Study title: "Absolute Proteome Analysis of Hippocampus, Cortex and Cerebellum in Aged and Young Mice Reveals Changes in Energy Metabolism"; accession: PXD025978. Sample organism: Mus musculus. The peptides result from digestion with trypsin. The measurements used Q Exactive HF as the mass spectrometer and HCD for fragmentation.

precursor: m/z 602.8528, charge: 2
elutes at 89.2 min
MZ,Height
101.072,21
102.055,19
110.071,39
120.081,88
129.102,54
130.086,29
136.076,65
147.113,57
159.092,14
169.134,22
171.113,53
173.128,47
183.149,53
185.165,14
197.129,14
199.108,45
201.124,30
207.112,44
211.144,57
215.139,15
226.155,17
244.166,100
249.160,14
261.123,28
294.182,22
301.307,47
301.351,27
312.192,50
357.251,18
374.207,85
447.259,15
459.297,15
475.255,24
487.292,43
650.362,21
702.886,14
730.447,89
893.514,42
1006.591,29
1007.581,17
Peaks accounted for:
  147.113 y1 +K
  244.166 y2 +P
  357.251 y3 +L
  730.447 y6 +PYL
  893.514 y7 +Y
  447.259 y7^2+
  1006.591 y8 +L
  199.108 b2 +TP
  312.192 b3 +L
  475.255 b4 +Y
  129.102 y1-18
  130.086 y1-17
  226.155 y2-18
  294.182 b3-18
  171.113 a2
  183.149 int(PL-28)
  211.144 int(PL)
  261.123 int(YP)
  374.207 int(PLY)
  487.292 int(PYLL)
  136.076 immonium Y
Leading candidate: TPLYPYLLPK (firm)
Mods: none
Molecular formula: C61H93N11O14
Theoretical neutral mass: 1203.6903 Da
Intensity explained: 65%
Bond coverage: 6 of 9
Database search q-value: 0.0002
Organism: Mus musculus
Measured neutral mass: 1203.691 Da